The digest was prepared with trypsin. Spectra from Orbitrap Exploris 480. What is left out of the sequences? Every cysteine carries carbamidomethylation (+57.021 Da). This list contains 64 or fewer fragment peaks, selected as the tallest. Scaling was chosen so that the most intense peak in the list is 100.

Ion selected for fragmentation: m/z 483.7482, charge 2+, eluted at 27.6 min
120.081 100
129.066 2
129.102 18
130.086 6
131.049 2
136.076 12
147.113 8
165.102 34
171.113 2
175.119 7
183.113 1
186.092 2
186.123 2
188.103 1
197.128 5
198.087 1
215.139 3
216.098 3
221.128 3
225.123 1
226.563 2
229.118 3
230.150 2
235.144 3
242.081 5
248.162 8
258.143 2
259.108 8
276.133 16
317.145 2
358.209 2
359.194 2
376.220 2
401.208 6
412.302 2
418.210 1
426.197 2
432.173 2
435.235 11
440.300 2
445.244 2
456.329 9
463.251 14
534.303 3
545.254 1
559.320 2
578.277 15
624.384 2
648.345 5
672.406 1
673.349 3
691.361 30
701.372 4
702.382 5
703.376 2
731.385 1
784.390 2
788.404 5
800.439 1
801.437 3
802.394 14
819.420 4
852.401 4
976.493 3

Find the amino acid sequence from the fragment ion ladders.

A precursor at m/z 483.7482 with charge 2+ means a neutral mass of 965.482 Da.

y ladder (C-terminus first), start = water + proton (19.018):
y1 147.113: +128.095 = K
y2 248.162: +101.049 = T
y3 376.220: +128.058 = Q
y4 463.251: +87.031 = S
y5 578.277: +115.026 = D
y6 691.361: +113.084 = L/I
y7 819.420: +128.059 = Q
Remainder from the last y ion to MH+: 147.07 = F

The spectrum matches FQIDSQTK, whose calculated mass is 965.482 Da. The masses do not tell L from I, so that choice is not read from the ladders.

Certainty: almost certain
Explained peaks: 147.113 = y1; 248.162 = y2; 376.220 = y3; 463.251 = y4; 578.277 = y5; 691.361 = y6; 819.420 = y7; 276.133 = b2; 129.102 = y1-18; 130.086 = y1-17; 230.150 = y2-18; 358.209 = y3-18; 359.194 = y3-17; 445.244 = y4-18; 673.349 = y6-18; 802.394 = y7-17; 401.208 = y7-18^2+; 259.108 = b2-17; 188.103 = internal SQ-28; 198.087 = internal SQ-18; 216.098 = internal SQ; 229.118 = internal ID; 317.145 = internal SQT; 432.173 = internal DSQT; 120.081 = imm F